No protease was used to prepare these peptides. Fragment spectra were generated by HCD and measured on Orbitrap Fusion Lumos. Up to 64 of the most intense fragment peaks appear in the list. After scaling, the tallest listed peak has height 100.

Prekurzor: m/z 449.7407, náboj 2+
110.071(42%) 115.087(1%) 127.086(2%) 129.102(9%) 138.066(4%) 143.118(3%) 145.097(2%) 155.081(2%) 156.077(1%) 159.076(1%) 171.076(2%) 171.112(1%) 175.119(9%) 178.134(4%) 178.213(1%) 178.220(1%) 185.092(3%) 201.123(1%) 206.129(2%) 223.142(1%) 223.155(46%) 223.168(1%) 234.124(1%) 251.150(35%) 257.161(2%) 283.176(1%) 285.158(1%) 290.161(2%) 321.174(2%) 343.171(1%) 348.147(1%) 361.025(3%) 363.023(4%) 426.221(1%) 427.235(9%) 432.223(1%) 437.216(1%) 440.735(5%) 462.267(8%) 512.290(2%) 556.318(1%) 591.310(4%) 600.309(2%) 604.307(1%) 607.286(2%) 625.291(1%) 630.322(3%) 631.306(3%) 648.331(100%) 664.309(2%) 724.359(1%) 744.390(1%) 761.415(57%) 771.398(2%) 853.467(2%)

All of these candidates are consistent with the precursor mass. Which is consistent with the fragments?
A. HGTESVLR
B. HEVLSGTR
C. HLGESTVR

C
Looking at matched b and y ions, we get 3 for A, 3 for B and 9 for C.

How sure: very high, 99%
Identified fragments: 648.331 [y6] | 761.415 [y7] | 223.155 [a2] | 110.071 [H immonium] | 251.150 [b2] | 175.119 [y1] | 462.267 [y4] | 440.735 [prec-H2O++] | 591.310 [y5] | 143.118 [internal-LG-CO] | 631.306 [y6-NH3] | 630.322 [y6-H2O] | 607.286 [b6-H2O] | 290.161 [b3-H2O] | 257.161 [y2-NH3] | 744.390 [y7-NH3] | 625.291 [b6] | 437.216 [b4] | 201.123 [internal-TV] | 724.359 [b7] | 171.112 [internal-LG]